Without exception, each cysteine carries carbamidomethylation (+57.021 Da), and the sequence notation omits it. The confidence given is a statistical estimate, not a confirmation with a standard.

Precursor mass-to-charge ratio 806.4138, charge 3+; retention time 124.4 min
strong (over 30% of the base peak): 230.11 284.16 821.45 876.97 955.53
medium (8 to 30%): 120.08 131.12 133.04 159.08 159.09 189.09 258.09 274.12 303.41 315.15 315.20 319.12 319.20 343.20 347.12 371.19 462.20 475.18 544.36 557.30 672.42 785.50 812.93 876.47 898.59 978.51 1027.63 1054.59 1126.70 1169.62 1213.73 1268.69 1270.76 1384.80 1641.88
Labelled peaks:
544.36 → y4
672.42 → y5
785.50 → y6
898.59 → y7
1027.63 → y8
1126.70 → y9
1213.73 → y10
1270.76 → y11
1384.80 → y12
1641.88 → y14
821.45 → y14++
978.51 → y16++
189.09 → b2
462.20 → b4
812.93 → y14-NH3++
876.47 → y15-H2O++
876.97 → y15-NH3++
284.16 → b3-H2O
258.09 → internal PC
274.12 → internal IC
315.15 → internal WQ
319.12 → internal CW-CO
347.12 → internal CW
475.18 → internal CWQ
133.04 → imm C(cam)
159.09 → imm W
Peptide: TSICWQPCNGSVELLQQLRK
Estimated confidence: 0.99
PTMs: only the fixed ones
Chemical formula: C103H169N31O32S2
Calculated mass: 2416.1991 Da
Precursor mass error: +8.4 ppm
Backbone bonds with an ion: 12 of 19
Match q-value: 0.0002
Species: Drosophila melanogaster
Measured neutral mass: 2416.220 Da

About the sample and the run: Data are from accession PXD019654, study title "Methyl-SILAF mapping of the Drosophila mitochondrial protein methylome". Source species: Drosophila melanogaster. Digested with trypsin. MS2 fragmentation method: HCD.